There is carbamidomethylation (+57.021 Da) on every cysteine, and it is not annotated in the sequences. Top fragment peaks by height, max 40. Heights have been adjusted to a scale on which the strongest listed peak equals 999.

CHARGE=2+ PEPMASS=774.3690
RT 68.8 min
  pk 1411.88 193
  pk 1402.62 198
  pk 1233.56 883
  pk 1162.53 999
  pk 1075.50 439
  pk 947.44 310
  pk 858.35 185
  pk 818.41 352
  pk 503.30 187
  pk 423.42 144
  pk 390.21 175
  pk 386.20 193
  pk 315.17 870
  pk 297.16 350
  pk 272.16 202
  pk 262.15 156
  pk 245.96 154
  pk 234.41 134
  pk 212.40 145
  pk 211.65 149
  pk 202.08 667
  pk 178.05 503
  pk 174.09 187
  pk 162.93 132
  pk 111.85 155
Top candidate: NSLASGAEEADIQSR - 0.99
Elemental formula: C61H102N20O27
Intensity explained: 74%
Backbone bonds with an ion: 9 of 14
Measured neutral mass: 1546.723 Da
Peak assignments:
1162.53 y11
1233.56 y12
315.17 b3
202.08 b2
1075.50 y10
818.41 y7
297.16 b3-H2O
947.44 y8
272.16 int. SLA
386.20 b4
174.09 a2
503.30 y4
390.21 y3
262.15 y2

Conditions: Organisms in this study: Leishmania tarentolae and Trypanosoma cruzi cruzi. Digestion was done with trypsin. Instrument | Q Exactive.